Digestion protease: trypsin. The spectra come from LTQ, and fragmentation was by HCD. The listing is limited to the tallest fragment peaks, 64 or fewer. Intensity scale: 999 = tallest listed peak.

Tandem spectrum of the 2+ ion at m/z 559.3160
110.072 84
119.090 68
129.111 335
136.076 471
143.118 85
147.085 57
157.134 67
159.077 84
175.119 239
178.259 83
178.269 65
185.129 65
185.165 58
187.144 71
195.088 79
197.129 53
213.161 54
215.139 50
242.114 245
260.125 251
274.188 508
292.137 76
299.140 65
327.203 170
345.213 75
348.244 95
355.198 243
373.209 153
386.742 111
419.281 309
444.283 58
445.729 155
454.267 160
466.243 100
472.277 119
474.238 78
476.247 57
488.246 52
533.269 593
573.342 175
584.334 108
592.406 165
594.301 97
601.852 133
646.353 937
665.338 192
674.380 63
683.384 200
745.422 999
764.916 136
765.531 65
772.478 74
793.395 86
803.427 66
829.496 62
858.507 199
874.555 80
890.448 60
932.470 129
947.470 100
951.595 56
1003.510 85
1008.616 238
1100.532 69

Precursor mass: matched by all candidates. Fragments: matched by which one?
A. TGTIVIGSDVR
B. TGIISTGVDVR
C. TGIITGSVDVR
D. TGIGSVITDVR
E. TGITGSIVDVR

A = TGTIVIGSDVR. Ion matches (b and y): 11 for A, 5 for B, 3 for C, 3 for D and 5 for E.

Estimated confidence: near certain, 99%
Identified fragments: 159.077 [b2]; 175.119 [y1]; 185.165 [int. IV-CO]; 187.144 [int. TI-CO]; 197.129 [int. TI-H2O]; 213.161 [int. IV]; 215.139 [int. TI]; 242.114 [b3-H2O]; 260.125 [b3]; 274.188 [y2]; 345.213 [a4]; 355.198 [b4-H2O]; 373.209 [b4]; 444.283 [a5]; 454.267 [b5-H2O]; 472.277 [b5]; 476.247 [y4]; 533.269 [y5]; 646.353 [y6]; 745.422 [y7]; 858.507 [y8]